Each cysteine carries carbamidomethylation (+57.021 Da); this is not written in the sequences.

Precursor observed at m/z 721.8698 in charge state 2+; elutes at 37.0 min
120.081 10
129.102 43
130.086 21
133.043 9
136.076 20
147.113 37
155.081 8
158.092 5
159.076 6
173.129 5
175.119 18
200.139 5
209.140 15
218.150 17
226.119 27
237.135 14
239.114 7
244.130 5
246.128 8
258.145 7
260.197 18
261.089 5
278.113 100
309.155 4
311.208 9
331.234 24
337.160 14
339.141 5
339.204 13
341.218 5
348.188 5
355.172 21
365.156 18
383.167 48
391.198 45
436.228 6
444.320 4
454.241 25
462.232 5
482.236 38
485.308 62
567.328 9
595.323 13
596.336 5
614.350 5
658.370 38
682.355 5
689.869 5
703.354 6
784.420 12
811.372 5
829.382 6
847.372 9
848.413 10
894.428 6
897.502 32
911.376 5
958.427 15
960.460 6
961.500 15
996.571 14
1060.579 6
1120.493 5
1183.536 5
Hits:
1) SGTHVLSM(ox)EPGALK 99%
Modified residues: oxidation on M8; Calculated mass: 1441.7235 Da; Error: +1.1 ppm; Bonds covered: 9 of 13; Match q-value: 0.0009; Neutral mass: 1441.725 Da; Stretches of unproven order: S1-H4, P10-G11
Peak assignments: {"485.308": "y5+", "383.167": "b4+", "129.102": "y1-H2O+", "482.236": "b5+", "147.113": "y1+", "897.502": "y9-CH4SO+", "226.119": "PGA internal", "454.241": "a5+", "331.234": "y3+", "355.172": "a4+", "130.086": "y1-NH3+", "260.197": "y2+", "365.156": "b4-H2O+", "958.427": "b9+", "961.500": "y9+", "996.571": "y10-CH4SO+", "595.323": "b6+", "339.204": "PGAL internal", "784.420": "y8-CH4SO+", "848.413": "y8+", "567.328": "a6+", "1060.579": "y10+", "894.428": "b9-CH4SO+", "829.382": "b8+", "811.372": "b8-H2O+", "682.355": "b7+", "596.336": "y6-H2O+", "689.869": "prec-CH4SO++", "614.350": "y6+", "1183.536": "b12+"}

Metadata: Digest: trypsin. Which instrument? Q Exactive.